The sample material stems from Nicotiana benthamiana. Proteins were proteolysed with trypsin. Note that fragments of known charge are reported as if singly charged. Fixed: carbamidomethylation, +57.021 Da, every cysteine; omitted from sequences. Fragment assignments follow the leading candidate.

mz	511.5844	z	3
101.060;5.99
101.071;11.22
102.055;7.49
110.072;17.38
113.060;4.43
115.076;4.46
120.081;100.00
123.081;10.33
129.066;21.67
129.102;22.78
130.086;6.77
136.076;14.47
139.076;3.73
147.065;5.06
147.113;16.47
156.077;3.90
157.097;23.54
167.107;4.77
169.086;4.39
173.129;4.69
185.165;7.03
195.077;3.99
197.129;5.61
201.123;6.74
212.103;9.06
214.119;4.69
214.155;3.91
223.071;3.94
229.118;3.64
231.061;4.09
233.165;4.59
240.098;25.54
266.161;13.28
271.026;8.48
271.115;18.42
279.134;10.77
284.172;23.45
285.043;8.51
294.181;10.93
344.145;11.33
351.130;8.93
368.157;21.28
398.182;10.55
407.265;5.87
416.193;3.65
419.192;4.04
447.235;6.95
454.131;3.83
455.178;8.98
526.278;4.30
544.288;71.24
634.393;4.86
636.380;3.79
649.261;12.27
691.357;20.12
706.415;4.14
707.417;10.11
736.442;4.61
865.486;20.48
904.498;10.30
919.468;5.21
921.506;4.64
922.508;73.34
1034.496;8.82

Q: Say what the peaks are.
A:
mz,ion
120.081,imm. F
544.288,y4
240.098,b2-H2O
284.172,y2
129.102,y1-H2O
368.157,b3-H2O
691.357,y5
110.072,imm. H
147.113,y1
136.076,imm. Y
266.161,y2-H2O
344.145,int(IDD)
101.071,imm. Q
398.182,int(PYH)
1034.496,y8
102.055,a1
447.235,y3
130.086,y1-NH3
201.123,int(ID-CO)
919.468,y7
526.278,y4-H2O
231.061,int(DD)
229.118,int(ID)

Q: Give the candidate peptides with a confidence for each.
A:
  EQQIDDLFPYHK 99%